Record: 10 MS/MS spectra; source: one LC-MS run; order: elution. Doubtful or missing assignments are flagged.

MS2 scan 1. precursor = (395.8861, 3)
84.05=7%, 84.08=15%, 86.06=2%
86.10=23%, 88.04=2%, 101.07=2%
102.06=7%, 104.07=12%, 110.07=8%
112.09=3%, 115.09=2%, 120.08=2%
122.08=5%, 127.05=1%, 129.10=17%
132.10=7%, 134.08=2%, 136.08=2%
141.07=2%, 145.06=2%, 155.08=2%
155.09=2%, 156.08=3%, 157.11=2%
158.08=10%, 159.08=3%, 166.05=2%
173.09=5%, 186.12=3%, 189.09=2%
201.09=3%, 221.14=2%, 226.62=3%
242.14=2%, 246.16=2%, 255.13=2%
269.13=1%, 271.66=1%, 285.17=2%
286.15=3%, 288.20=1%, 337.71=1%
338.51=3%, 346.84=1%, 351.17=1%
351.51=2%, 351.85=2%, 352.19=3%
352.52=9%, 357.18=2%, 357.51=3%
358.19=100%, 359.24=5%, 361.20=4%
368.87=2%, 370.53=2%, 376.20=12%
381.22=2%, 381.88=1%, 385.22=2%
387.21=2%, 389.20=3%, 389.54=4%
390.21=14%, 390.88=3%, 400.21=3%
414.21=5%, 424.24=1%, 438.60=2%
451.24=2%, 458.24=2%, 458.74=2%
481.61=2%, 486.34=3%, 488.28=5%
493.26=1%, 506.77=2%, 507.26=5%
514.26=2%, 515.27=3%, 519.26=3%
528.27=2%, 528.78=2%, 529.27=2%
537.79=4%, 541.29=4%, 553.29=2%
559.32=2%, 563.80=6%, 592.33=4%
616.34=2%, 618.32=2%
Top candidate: RQREQEARL (confidence 99%)
PTMs: none | Intensity explained: 23% | Protein's organism: Homo sapiens | Neutral mass: 1184.636 Da | Order not fixed by the main ion series: none
Annotation:
y1 132.10
y2 288.20
y3 359.24
y4 488.28
y5 616.34
y7^2 451.24
y8^2 515.27
b2 285.17
b3^2 221.14
b6^2 414.21
b2-18^2 134.08
b3-17 424.24
b4-17 553.29
b8-17^2 519.26
p-17^3 390.21
Imm-E-18 84.05
Imm-L/I 86.10
Imm-Q 101.07
Imm-E 102.06
Imm-R-17 112.09

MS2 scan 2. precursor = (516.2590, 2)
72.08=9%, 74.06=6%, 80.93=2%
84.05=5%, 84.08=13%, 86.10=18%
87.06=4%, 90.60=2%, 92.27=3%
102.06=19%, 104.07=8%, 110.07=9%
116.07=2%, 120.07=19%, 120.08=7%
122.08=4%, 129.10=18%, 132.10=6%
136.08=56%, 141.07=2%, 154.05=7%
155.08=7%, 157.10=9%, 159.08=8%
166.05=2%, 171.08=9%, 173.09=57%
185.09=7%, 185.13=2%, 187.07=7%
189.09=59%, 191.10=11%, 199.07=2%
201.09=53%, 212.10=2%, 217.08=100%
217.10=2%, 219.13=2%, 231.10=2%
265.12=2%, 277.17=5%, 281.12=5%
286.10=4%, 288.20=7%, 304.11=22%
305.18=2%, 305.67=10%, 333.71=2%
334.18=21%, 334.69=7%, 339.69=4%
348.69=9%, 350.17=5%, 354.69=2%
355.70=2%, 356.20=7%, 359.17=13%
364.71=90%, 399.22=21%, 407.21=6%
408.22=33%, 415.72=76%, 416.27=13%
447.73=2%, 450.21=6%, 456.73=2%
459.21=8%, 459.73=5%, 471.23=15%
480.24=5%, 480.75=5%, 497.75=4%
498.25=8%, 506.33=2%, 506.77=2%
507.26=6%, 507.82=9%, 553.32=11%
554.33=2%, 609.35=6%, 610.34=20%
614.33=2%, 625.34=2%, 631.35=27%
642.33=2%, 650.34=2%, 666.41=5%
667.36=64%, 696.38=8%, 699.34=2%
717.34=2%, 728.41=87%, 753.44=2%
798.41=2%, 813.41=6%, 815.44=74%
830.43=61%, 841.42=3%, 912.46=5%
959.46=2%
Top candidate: SESPNGRIAT (confidence 98%)
PTMs: none | Intensity explained: 51% | Protein's organism: Homo sapiens | Neutral mass: 1030.503 Da | Order not fixed by the main ion series: S1-E2, N5-I8
Annotation:
y1 120.07
y2 191.10
y6 631.35
y7 728.41
y7^2 364.71
y8 815.44
y8^2 408.22
b2 217.08
b3 304.11
b8 841.42
b9 912.46
b9^2 456.73
y1-18 102.06
y2-18 173.09
y6-17 614.33
y7-18^2 355.70
y7-17^2 356.20
y8-17 798.41
y8-18^2 399.22
b2-18 199.07
b3-18 286.10
b9-18^2 447.73
a2 189.09
p-18^2 507.26
internal SP-28 157.10
internal SP 185.09
internal IA 185.13
internal PN 212.10
internal PNGRIA 609.35
Imm-T 74.06
Imm-E-18 84.05
Imm-L/I 86.10
Imm-N 87.06

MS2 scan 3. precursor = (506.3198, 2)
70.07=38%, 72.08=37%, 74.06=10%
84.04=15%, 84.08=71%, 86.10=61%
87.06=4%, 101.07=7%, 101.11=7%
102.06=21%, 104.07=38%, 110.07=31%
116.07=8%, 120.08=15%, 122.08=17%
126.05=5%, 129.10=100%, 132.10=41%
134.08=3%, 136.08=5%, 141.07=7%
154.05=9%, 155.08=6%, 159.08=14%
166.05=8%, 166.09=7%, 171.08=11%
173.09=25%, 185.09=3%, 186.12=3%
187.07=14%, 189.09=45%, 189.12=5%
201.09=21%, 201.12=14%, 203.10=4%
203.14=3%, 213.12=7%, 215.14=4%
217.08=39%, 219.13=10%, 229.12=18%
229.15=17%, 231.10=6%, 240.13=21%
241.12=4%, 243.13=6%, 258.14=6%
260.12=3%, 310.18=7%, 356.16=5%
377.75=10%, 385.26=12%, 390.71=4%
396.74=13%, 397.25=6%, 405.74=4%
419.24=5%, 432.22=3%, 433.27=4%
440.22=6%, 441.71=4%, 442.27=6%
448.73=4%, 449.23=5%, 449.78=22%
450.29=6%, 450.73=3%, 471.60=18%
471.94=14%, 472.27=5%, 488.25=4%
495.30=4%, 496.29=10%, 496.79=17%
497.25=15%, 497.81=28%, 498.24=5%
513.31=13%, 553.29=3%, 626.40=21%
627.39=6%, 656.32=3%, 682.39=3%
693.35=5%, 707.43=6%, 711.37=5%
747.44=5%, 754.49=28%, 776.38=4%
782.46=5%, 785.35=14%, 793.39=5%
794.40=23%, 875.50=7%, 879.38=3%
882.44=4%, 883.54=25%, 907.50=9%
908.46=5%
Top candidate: KEKLQPRL (confidence 99%)
PTMs: none | Intensity explained: 32% | Protein's organism: Homo sapiens | Neutral mass: 1010.625 Da | Order not fixed by the main ion series: P6-R7
Annotation:
y1 132.10
y3 385.26
y4 513.31
y5 626.40
y6 754.49
y6^2 377.75
y7 883.54
y7^2 442.27
b2 258.14
y4-18 495.30
y4-17 496.29
y7-18^2 433.27
b2-18 240.13
b2-17 241.12
a1 101.11
Imm-P 70.07
Imm-E-18 84.04
Imm-K-17 84.08
Imm-L/I 86.10
Imm-Q 101.07
Imm-E 102.06

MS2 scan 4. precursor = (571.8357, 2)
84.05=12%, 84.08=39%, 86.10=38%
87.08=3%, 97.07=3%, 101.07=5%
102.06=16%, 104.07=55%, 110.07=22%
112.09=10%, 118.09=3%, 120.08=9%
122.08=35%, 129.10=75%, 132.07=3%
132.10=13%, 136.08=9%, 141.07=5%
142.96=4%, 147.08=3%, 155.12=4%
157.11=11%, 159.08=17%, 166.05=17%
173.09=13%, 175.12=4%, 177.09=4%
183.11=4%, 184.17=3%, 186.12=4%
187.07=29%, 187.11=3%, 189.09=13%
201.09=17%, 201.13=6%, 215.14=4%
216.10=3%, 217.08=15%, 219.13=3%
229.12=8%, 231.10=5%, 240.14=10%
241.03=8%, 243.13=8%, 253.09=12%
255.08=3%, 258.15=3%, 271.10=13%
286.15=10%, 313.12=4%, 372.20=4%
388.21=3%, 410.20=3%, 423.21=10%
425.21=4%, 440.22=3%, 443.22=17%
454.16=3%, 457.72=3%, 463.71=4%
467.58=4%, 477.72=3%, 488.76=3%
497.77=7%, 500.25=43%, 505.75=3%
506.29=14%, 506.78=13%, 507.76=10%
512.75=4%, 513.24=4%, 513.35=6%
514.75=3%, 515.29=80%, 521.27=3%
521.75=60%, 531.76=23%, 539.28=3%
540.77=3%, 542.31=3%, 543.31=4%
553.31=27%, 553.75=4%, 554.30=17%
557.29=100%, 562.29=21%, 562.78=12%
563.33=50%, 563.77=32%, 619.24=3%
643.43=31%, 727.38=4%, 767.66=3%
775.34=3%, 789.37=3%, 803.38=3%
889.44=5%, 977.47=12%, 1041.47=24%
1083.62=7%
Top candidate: REVDQVKRL (confidence 60%)
Neutral mass: 1141.657 Da
Annotation:
y1 132.10
y5 643.43
b2 286.15
b4 500.25
b6 727.38
b8^2 506.29
b8-17^2 497.77
p-17^2 563.33
Imm-E-18 84.05
Imm-K-17 84.08
Imm-L/I 86.10
Imm-Q 101.07
Imm-E 102.06
Imm-R-17 112.09

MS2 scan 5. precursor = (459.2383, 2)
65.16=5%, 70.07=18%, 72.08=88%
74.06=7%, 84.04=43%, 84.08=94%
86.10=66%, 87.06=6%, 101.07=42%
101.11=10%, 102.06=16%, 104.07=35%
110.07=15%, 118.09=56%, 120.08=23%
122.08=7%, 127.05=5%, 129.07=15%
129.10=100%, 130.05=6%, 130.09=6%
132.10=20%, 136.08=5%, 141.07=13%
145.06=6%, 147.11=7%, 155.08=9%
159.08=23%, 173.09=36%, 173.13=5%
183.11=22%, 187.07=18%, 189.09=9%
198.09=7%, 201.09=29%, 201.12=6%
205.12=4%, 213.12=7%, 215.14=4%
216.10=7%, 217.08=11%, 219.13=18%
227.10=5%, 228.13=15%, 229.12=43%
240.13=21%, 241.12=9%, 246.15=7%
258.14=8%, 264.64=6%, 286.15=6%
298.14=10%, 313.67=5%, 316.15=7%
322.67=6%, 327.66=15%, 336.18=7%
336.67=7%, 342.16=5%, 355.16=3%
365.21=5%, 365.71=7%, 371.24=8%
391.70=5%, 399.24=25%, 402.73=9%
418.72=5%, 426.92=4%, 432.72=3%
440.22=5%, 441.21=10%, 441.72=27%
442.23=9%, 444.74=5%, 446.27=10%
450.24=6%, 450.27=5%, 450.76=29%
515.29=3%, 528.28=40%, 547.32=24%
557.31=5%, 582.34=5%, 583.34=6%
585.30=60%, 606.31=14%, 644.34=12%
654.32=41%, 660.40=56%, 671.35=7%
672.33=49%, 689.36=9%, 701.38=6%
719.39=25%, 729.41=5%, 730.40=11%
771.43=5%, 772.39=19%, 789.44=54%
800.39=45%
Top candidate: REIEGSQV (confidence 99%)
PTMs: none | Intensity explained: 40% | Protein's organism: Homo sapiens | Neutral mass: 916.462 Da | Order not fixed by the main ion series: R1-E2
Annotation:
y1 118.09
y2 246.15
b2 286.15
b3 399.24
b4 528.28
b4^2 264.64
b5 585.30
b6 672.33
b6^2 336.67
b7 800.39
y2-18 228.13
y2-17 229.12
y3-17 316.15
b6-18 654.32
b6-18^2 327.66
b7-18^2 391.70
a3 371.24
a5 557.31
a6 644.34
a7 772.39
Imm-V 72.08
Imm-E-18 84.04
Imm-L/I 86.10
Imm-Q 101.07
Imm-E 102.06

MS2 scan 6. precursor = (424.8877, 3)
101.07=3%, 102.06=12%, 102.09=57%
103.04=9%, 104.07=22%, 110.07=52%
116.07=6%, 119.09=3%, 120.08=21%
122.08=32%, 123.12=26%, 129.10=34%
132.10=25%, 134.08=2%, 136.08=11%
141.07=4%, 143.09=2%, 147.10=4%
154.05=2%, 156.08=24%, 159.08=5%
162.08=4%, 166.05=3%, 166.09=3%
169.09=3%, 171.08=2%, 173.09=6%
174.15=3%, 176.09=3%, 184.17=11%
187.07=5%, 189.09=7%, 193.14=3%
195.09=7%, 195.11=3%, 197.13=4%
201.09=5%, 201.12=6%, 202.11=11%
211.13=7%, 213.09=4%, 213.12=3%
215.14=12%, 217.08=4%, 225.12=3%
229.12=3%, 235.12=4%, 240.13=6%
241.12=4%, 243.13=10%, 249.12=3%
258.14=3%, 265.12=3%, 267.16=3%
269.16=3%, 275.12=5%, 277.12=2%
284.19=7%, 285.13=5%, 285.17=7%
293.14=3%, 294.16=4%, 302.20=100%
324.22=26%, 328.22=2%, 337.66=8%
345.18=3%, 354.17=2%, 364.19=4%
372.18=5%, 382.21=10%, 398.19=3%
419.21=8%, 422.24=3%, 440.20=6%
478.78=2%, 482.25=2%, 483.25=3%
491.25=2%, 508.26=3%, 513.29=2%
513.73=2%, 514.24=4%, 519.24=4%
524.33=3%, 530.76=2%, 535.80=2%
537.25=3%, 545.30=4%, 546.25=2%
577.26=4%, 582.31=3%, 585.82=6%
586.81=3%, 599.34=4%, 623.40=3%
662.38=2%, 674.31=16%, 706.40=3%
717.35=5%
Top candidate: KELEVPHFHH (confidence 99%)
PTMs: none | Intensity explained: 24% | Protein's organism: Homo sapiens | Neutral mass: 1271.641 Da | Order not fixed by the main ion series: K1-E2, L3-V5
Annotation:
y1 156.08
y2 293.14
y3 440.20
y4 577.26
y5 674.31
y5^2 337.66
y8^2 508.26
b2 258.14
b5 599.34
y2-18 275.12
b2-18 240.13
b2-17 241.12
b4-17 483.25
b5-17 582.31
b8-17^2 482.25
p-17^3 419.21
internal ELE-18 354.17
internal ELE 372.18
internal PHFH 519.24
Imm-E 102.06
Imm-H 110.07
Imm-F 120.08

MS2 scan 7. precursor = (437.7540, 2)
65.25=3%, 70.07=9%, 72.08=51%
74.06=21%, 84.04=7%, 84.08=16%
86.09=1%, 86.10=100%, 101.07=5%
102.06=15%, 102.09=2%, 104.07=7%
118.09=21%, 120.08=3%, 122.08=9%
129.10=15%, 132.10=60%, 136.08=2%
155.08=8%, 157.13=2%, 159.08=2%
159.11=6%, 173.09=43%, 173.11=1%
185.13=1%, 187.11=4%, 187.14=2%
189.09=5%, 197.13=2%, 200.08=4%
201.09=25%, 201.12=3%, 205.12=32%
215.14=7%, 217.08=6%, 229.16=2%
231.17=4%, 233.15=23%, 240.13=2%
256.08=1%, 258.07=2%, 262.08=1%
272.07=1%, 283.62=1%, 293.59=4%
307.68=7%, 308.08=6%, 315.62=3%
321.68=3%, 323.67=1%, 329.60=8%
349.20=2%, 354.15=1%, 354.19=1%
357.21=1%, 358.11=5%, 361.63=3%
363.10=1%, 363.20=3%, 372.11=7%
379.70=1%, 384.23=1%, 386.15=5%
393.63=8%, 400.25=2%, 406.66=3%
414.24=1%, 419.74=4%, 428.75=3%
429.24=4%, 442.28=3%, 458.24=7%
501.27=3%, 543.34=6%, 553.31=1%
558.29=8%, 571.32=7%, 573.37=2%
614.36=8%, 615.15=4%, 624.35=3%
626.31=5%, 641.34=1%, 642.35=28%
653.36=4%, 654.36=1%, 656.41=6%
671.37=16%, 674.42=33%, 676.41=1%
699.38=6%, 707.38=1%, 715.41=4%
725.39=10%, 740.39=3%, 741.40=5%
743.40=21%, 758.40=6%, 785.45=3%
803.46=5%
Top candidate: AETRIATL (confidence 95%)
PTMs: none | Intensity explained: 55% | Protein's organism: Homo sapiens | Neutral mass: 873.493 Da | Order not fixed by the main ion series: none
Annotation:
y1 132.10
y2 233.15
y5 573.37
y6 674.42
y7 803.46
b2 201.09
b4 458.24
b5 571.32
b6 642.35
b6^2 321.68
b7 743.40
y2-18 215.14
y6-18 656.41
y7-18 785.45
b5-18 553.31
b6-18 624.35
b7-18 725.39
b7-18^2 363.20
a2 173.09
a6 614.36
a7 715.41
p-18^2 428.75
p-17^2 429.24
internal IA-28 157.13
internal IA 185.13
internal TRIA 442.28
Imm-T 74.06
Imm-E-18 84.04
Imm-L/I 86.10
Imm-E 102.06
Likely also present: KEGSVGLSV (2+), giving y1 118.09, y2 205.12, b5 501.27, b6 558.29, b7 671.37, b8 758.40

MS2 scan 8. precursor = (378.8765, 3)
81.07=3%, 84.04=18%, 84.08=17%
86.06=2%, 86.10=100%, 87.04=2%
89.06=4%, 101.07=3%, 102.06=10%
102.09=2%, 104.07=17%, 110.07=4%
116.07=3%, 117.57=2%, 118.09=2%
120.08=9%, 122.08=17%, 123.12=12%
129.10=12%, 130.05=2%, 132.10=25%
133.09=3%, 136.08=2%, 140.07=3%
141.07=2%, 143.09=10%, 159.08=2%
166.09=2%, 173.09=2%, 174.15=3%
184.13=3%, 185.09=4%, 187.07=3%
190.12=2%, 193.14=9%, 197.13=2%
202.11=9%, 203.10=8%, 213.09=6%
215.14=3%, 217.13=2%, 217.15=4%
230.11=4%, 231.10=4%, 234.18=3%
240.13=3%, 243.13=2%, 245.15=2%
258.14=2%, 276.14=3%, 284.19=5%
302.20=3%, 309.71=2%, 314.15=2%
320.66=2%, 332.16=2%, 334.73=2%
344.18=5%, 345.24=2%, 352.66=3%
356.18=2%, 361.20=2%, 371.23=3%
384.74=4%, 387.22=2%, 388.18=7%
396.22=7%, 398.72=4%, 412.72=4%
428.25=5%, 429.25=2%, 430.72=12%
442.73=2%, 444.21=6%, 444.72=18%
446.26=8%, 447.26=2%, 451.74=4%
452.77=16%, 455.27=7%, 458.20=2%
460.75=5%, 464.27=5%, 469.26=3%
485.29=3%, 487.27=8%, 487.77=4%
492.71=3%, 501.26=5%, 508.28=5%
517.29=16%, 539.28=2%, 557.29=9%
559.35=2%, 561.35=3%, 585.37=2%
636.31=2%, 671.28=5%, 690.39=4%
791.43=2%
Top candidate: TELRYKPDL (confidence 98%)
PTMs: none | Intensity explained: 41% | Protein's organism: Homo sapiens | Neutral mass: 1133.608 Da | Order not fixed by the main ion series: R4-K6, P7-D8
Annotation:
y1 132.10
y7^2 452.77
y8^2 517.29
b2 231.10
b3 344.18
b6 791.43
b6^2 396.22
y8-18^2 508.28
b2-18 213.09
b6-18^2 387.22
a2 203.10
internal LRYK 561.35
Imm-E-18 84.04
Imm-K-17 84.08
Imm-L/I 86.10
Imm-E 102.06
Imm-Y 136.08

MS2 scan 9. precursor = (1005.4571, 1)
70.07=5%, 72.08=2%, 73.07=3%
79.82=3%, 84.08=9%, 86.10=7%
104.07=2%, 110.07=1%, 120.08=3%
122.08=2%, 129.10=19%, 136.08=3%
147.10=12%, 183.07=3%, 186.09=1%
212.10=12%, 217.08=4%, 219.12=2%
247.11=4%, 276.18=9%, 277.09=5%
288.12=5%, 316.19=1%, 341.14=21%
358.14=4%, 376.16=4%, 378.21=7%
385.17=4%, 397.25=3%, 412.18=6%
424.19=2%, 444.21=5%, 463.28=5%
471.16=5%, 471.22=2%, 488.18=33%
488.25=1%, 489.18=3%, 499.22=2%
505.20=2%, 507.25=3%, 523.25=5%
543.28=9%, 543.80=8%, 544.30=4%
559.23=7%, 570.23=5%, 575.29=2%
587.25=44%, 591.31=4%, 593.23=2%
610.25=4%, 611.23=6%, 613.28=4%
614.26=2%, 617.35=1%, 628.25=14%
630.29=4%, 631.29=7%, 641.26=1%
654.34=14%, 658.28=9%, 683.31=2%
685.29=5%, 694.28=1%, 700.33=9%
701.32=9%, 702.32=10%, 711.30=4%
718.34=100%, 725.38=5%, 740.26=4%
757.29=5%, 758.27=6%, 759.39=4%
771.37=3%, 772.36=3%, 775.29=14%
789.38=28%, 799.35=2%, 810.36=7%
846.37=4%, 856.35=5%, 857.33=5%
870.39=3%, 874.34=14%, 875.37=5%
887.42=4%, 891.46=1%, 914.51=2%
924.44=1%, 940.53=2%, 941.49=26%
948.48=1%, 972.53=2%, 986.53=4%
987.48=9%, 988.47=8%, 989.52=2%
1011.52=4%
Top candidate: SEAPNEM[Oxidation]VI (confidence 99%)
PTMs: oxidation on M7 | Intensity explained: 56% | Protein's organism: Homo sapiens | Neutral mass: 1004.450 Da | Order not fixed by the main ion series: S1-E2, V8-I9
Annotation:
y3 378.21
y4 507.25
y6 718.34
y7 789.38
b2 217.08
b3 288.12
b4 385.17
b5 499.22
b6 628.25
b7 775.29
y6-64 654.34
y6-18 700.33
y6-17 701.32
y7-64 725.38
y7-18 771.37
y7-17 772.36
b6-18 610.25
b6-17 611.23
b7-64 711.30
b7-18 757.29
b7-17 758.27
b8-64 810.36
b8-18 856.35
b8-17 857.33
a5 471.22
internal PNE 341.14
internal EM[Oxidation]V-18 358.14
internal EM[Oxidation]V 376.16
internal EAPN 412.18
internal PNEM[Oxidation] 488.18
internal PNEM[Oxidation]V 587.25
Imm-P 70.07
Imm-V 72.08
Imm-L/I 86.10

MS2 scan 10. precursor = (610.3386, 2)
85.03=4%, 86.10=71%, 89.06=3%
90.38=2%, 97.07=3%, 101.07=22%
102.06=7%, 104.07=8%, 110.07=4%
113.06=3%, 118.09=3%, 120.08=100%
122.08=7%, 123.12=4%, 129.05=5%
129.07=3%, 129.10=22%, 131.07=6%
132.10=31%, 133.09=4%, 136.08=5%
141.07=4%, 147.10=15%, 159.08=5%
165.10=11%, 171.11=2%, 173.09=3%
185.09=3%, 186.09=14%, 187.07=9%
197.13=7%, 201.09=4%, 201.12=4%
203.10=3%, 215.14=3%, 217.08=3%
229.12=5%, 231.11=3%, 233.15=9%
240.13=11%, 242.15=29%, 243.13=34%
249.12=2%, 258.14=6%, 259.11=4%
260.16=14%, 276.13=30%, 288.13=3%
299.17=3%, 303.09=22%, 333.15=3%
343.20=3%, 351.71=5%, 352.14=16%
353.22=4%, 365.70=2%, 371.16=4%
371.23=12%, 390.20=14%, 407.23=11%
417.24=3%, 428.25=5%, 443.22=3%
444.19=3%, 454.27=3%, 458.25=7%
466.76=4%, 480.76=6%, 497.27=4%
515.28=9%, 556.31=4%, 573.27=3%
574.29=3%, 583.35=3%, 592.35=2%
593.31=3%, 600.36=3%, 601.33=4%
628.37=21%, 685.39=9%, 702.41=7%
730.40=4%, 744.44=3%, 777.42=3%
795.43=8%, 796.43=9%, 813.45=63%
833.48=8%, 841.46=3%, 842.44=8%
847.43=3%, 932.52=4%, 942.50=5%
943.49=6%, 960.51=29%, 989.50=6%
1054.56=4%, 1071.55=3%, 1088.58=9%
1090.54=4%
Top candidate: KELGSLGQFQL (confidence 99%)
PTMs: none | Intensity explained: 65% | Protein's organism: Homo sapiens | Neutral mass: 1218.663 Da | Order not fixed by the main ion series: K1-E2
Annotation:
y1 132.10
y2 260.16
y3 407.23
b2 258.14
b3 371.23
b4 428.25
b5 515.28
b6 628.37
b7 685.39
b7^2 343.20
b8 813.45
b9 960.51
b9^2 480.76
b10 1088.58
y2-18 242.15
y2-17 243.13
y3-17 390.20
b2-18 240.13
b3-18 353.22
b5-18 497.27
b8-18 795.43
b8-17 796.43
b9-18 942.50
b9-17 943.49
b10-17 1071.55
a9 932.52
p-18^2 601.33
internal LG 171.11
internal GQ 186.09
internal SL 201.12
internal QF 276.13
internal LGQ 299.17
internal GQF 333.15
Imm-L/I 86.10
Imm-Q 101.07
Imm-E 102.06
Imm-F 120.08

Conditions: The material is from Homo sapiens. The experiment did not involve protease digestion of the sample. MS instrument: Q Exactive | fragmentation: HCD.